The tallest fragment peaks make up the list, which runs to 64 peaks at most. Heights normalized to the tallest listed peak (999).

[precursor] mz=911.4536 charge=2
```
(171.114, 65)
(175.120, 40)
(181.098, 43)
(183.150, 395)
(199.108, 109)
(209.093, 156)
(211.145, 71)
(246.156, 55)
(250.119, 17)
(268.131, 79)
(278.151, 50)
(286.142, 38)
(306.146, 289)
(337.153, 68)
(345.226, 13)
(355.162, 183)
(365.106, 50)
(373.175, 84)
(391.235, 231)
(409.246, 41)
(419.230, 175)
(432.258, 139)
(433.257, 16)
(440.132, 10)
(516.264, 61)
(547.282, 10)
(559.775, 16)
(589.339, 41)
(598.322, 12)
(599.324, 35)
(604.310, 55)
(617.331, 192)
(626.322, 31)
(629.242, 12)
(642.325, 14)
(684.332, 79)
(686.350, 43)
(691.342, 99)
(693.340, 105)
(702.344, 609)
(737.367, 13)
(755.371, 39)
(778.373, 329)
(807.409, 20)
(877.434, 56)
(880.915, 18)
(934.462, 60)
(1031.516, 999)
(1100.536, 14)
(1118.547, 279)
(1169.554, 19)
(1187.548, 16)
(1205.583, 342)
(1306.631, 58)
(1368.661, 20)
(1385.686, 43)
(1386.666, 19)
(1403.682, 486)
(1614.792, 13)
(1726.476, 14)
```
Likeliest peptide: [Gln->pyro-Glu]-QPPLPTSSPGVSSGDSVAR, 99%
Modified residues: cyclisation to pyroglutamate on the N-terminus | Elemental formula: C77H124N22O29 | Precursor error: +1.2 ppm | Backbone bonds with an ion: 17 of 18 | Source protein: snRNA-activating protein complex subunit 4 (SNAPC4, Q5SXM2) | Order not shown by the fragments: Q1-P2
Ions assigned: {"y1": 175.120, "y2": 246.156, "y3": 345.226, "y4": 432.258, "y5": 547.282, "y6": 604.310, "y7": 691.342, "y8": 778.373, "y9": 877.434, "y10": 934.462, "y11": 1031.516, "y11++": 516.264, "y12": 1118.547, "y12++": 559.775, "y13": 1205.583, "y14": 1306.631, "y15": 1403.682, "y15++": 702.344, "y17++": 807.409, "b2": 209.093, "b3": 306.146, "b4": 419.230, "b6": 617.331, "y12-H2O": 1100.536, "y15-NH3": 1386.666, "y15-H2O++": 693.340, "b6-H2O": 599.324, "b7-H2O": 686.350, "a2": 181.098, "a3": 278.151, "a4": 391.235, "a6": 589.339, "VA internal": 171.114, "PL-CO internal": 183.150, "PT internal": 199.108, "PL internal": 211.145, "PTS-H2O internal": 268.131, "PTS internal": 286.142, "PTSS internal": 373.175, "PLPT internal": 409.246}

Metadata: Biological source: Homo sapiens. Peptides were produced with trypsin as the protease. Ion dissociation was performed by HCD.